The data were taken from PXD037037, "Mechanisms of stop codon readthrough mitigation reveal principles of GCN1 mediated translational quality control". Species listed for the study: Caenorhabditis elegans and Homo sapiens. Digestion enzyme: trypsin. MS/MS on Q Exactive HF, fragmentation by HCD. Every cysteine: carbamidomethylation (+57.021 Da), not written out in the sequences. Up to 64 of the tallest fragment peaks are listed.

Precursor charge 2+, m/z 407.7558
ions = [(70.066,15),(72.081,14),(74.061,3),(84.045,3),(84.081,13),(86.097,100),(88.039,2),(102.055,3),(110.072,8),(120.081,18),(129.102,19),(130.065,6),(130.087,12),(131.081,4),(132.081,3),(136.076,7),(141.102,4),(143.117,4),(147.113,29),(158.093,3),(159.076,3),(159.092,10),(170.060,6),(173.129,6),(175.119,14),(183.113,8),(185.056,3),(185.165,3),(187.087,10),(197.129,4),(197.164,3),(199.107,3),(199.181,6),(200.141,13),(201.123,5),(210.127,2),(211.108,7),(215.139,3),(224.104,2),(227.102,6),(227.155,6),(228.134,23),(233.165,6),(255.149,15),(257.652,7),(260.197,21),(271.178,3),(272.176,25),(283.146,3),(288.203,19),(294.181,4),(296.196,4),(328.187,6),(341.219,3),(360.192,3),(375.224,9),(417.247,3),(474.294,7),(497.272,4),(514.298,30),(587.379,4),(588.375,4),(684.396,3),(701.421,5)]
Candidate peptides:
#1 LNIVDLK | high, 99%
Modifications: none
Elemental formula: C37H67N9O11
Precursor mass error: +1.3 ppm
Intensity explained: 49%
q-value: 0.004
From protein: Transmembrane protein 98 (CELE_K10C3.4, O45665)
Residues: 212-218
Measured neutral mass: 813.497 Da
Residues whose order the peaks leave open: none
Peak identities: Imm-V at 72.081, Imm-K-NH3 at 84.081, Imm-L/I at 86.097, Imm-D at 88.039, y1-H2O at 129.102, y1-NH3 at 130.087, y1 at 147.113, a2 at 200.141, b2-H2O at 210.127, b2-NH3 at 211.108, b2 at 228.134, y2 at 260.197, internal IVD at 328.187, b3 at 341.219, y3 at 375.224, y4 at 474.294, y5 at 587.379, y6-NH3 at 684.396, y6 at 701.421